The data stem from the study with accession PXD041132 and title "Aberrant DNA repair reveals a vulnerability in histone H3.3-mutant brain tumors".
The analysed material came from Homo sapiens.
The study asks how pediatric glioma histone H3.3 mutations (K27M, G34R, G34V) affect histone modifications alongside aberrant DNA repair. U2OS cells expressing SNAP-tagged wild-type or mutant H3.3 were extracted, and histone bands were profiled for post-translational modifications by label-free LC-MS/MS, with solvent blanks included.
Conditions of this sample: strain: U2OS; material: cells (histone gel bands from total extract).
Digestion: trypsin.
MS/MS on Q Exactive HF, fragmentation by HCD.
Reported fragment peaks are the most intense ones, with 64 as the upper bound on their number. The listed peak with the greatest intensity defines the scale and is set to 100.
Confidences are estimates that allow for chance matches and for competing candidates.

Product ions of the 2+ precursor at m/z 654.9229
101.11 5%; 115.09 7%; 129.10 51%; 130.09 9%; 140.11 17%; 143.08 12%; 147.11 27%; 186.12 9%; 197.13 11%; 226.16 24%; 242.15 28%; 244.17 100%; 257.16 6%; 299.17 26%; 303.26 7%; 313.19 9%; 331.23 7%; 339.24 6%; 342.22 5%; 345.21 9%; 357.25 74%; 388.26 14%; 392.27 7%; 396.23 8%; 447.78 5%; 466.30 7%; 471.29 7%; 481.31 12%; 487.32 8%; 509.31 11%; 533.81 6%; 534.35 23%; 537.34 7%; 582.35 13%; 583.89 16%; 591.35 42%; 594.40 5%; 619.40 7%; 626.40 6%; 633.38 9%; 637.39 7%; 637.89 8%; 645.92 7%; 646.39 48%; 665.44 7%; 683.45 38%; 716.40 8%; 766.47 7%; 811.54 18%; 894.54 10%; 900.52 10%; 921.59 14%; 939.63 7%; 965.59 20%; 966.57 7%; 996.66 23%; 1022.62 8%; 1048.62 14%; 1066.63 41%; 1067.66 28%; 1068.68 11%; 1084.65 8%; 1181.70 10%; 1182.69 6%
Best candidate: AAVAGKKPVVGK[Propionyl]K
P(correct): 0.90
Precursor mass error: +1.8 ppm | Explained intensity: 36% | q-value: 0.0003 | Organism: Homo sapiens | Measured neutral mass: 1307.831 Da | Residues whose order the peaks leave open: P8-V9
Peak labels: 101.11 imm. K | 115.09 a_2 | 129.10 y_1-18 | 130.09 y_1-17 | 143.08 b_2 | 147.11 y_1 | 242.15 b_3 | 257.16 internal AGK | 299.17 internal AVAG | 313.19 b_4 | 331.23 y_2 | 388.26 y_3 | 487.32 y_4 | 534.35 y_10(2+) | 537.34 internal PVVGK[Propionyl] | 583.89 y_11(2+) | 619.40 y_12(2+) | 626.40 b_7 | 645.92 parent-18(2+) | 683.45 y_6 | 811.54 y_7 | 921.59 b_10 | 939.63 y_8 | 996.66 y_9